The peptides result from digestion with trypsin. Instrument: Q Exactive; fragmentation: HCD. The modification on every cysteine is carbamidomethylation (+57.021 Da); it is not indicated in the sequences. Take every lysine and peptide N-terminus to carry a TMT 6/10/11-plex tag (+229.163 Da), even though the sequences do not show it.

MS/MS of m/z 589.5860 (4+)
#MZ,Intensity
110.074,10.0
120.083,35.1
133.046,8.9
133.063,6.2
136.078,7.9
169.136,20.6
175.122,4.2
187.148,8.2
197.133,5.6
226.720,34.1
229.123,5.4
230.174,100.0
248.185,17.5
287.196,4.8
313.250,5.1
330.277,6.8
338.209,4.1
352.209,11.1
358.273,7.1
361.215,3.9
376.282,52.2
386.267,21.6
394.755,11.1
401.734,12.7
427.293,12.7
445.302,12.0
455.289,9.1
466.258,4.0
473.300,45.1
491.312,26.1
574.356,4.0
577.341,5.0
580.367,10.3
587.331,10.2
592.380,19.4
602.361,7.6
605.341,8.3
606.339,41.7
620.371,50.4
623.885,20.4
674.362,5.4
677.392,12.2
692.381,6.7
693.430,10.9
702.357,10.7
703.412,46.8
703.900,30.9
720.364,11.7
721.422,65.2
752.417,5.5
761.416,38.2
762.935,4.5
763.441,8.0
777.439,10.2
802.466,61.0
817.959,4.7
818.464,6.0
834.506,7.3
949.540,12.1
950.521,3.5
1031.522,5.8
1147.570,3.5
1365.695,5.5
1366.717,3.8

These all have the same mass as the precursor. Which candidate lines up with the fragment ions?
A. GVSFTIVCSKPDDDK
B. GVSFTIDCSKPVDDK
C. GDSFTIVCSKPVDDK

Best fit: B

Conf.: very high
Peak identities: [(120.083, "imm. F"), (133.046, "imm. C(cam)"), (169.136, "internal-PV-CO"), (197.133, "internal-PV"), (229.123, "internal-ID"), (230.174, "whole tag"), (287.196, "b1"), (358.273, "a2"), (376.282, "y1"), (386.267, "b2"), (401.734, "y5++"), (445.302, "a3"), (455.289, "b3-H2O"), (473.300, "b3"), (491.312, "y2"), (580.367, "y6++"), (587.331, "internal-CSK-H2O"), (592.380, "a4"), (602.361, "b4-H2O"), (605.341, "internal-CSK"), (606.339, "y3"), (620.371, "b4"), (623.885, "y7++"), (693.430, "a5"), (703.412, "b5-H2O"), (703.900, "y8++"), (720.364, "internal-DCSK"), (721.422, "b5"), (752.417, "y9-H2O++"), (761.416, "y9++"), (777.439, "b10++"), (802.466, "y5"), (817.959, "y10++"), (818.464, "y10++ 13C"), (834.506, "b6"), (949.540, "b7")]